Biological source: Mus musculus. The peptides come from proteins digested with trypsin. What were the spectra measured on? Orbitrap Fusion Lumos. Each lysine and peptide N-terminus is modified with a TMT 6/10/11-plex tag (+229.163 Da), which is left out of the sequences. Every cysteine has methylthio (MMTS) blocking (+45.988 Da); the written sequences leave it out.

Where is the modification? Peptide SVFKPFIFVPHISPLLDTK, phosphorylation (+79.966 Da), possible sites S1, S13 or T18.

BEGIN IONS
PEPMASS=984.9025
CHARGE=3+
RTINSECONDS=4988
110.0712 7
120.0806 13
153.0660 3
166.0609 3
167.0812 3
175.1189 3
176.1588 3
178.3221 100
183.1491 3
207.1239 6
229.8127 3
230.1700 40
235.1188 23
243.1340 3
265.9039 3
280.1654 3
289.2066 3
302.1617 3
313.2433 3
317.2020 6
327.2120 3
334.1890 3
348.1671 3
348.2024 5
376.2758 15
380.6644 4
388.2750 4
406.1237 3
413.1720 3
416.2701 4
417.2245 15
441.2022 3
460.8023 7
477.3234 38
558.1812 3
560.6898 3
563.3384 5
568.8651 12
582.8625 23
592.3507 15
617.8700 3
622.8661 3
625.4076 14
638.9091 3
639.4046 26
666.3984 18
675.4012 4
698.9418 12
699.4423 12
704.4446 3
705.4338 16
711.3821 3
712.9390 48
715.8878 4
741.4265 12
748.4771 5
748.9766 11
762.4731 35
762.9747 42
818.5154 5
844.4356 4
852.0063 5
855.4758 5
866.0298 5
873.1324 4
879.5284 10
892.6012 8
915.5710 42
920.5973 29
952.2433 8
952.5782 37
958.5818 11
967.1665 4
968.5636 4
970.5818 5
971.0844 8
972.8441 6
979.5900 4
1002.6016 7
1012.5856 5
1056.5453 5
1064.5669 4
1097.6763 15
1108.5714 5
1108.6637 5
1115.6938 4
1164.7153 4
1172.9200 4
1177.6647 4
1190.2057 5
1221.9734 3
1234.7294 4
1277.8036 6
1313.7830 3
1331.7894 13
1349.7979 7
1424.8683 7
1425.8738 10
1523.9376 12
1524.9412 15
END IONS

The modification must be on S13, not on T18, to fit y2 at 477.3234, y4 at 705.4338 and y6 at 915.5710. Localization to S13 is in line with b8++ at 712.9390, b9++ at 762.4731 and b4 at 920.5973; localization to S1 is not. Site: S13. Peptide: SVFKPFIFVPHIS(+79.97)PLLDTK.

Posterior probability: 99%
Ion assignments:
ion	m/z
b8++	712.94
b9++ 13C	762.97
y6	915.57
cleaved tag	230.17
y2	477.32
b9++	762.47
b4	920.60
b7++	639.40
b6++	582.86
int(PH)	235.12
y10-H3PO4++	666.40
y4	705.43
y3	592.35
y1	376.28
b9 13C	1524.94
y8-H3PO4	1097.68
immonium F	120.08
y10-H3PO4	1331.79
b9	1523.94
b8 13C	1425.87
b11++	879.53
b13-H3PO4++ 13C	971.08
precursor-H3PO4+++	952.24
a4	892.60
b4++	460.80
b8	1424.87
immonium H	110.07
b1	317.20
b7	1277.80
int(PH-CO)	207.12
b13-H3PO4++	970.58
b3	563.34
int(PHI)	348.20
y5	818.52
y9-H3PO4	1234.73
b2	416.27
b6	1164.72
y7-H2O	1064.57
a2	388.28
int(VPH)	334.19
y9-H3PO4++	617.87
a1	289.21